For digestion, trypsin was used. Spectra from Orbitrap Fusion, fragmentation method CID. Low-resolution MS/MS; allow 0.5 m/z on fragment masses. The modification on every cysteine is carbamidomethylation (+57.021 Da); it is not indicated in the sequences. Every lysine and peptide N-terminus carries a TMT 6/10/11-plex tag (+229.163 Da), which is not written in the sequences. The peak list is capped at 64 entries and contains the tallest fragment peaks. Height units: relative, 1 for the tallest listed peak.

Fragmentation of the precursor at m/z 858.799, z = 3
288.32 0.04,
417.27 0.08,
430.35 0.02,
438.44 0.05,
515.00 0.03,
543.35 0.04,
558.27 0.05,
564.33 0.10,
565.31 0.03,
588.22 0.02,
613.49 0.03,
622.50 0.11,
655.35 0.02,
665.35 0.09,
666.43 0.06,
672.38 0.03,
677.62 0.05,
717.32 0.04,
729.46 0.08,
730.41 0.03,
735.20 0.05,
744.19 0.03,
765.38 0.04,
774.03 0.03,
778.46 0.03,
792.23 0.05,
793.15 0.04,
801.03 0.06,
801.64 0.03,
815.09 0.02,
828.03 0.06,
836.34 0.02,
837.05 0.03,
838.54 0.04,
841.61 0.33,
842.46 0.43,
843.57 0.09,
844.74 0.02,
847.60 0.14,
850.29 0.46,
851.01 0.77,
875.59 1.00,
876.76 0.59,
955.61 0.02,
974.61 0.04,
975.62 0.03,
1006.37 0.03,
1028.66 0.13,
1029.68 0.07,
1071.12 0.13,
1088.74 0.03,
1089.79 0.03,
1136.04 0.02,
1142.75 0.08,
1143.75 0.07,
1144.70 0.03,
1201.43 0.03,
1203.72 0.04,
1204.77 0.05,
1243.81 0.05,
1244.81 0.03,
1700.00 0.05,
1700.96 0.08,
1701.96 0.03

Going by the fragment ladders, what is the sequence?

Precursor record: m/z 858.799 | charge 3+ | neutral mass 2573.375 Da.

The y ions, taken from the C-terminus, build up from water plus a proton (19.018):
y2 288.32: +269.30 = a gap that fits L/I + R (order open)
y3 417.27: +128.95 = E
y4 564.33: +147.06 = F
y5 665.35: +101.02 = T
y6 778.46: +113.11 = L/I
y7 875.59: +97.13 = P
y8 974.61: +99.02 = V
y9 1088.74: +114.13 = N
y10 1203.72: +114.98 = D
From the end of the y ladder to the whole peptide (MH+): 1370.66 = an unassigned stretch

From a start of one proton (1.007), the b ions read from the N-terminal end:
b2 430.35: +429.34 = a gap that fits A + E, or L/I + S, or T + V, after taking off the terminal +229.16 (order open)
b3 543.35: +113.00 = L/I
b? 729.46: +186.11 = a gap that fits W, or A + D, or E + G, or S + V (order open)
b? 842.46: +113.00 = L/I
b? 1028.66: +186.20 = W
b? 1142.75: +114.09 = N
b? 1243.81: +101.06 = T
b? 1700.00: +456.19 = a gap that fits K(+229.16) + V (order open)

b 1243.81 plus y 1203.72 differs from the neutral mass plus two protons by 127.86 = Q

That gives [429.34]L[186.11]LWNTQDNVPLTFE[269.30]; these steps do not settle the rest. L is written for L/I.

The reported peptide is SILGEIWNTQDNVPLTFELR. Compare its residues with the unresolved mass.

- (tmt)-SI: calculated 429.279, observed 429.34
- GE: calculated 186.064, observed 186.11
- LR: calculated 269.185, observed 269.30
Peptide mass: 2573.369 Da (calculated).

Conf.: 99%
Peak identities: 875.59 y7; 876.76 y7 M+1; 850.29 b13^2; 842.46 b6; 841.61 b13-H2O^2; 1028.66 b7; 622.50 b9^2; 564.33 y4; 843.57 b6 M+1; 665.35 y5; 729.46 b5; 417.27 y3; 1142.75 b8; 1029.68 b7 M+1; 1143.75 b8 M+1; 801.03 b12^2; 438.44 y7^2; 1243.81 b9; 1700.00 b13; 543.35 b3; 1203.72 y10; 288.32 y2; 974.61 y8; 730.41 b5 M+1; 1244.81 b9 M+1; 1088.74 y9; 565.31 y4 M+1; 774.03 y13^2; 975.62 y8 M+1; 778.46 y6; 1089.79 y9 M+1; 430.35 b2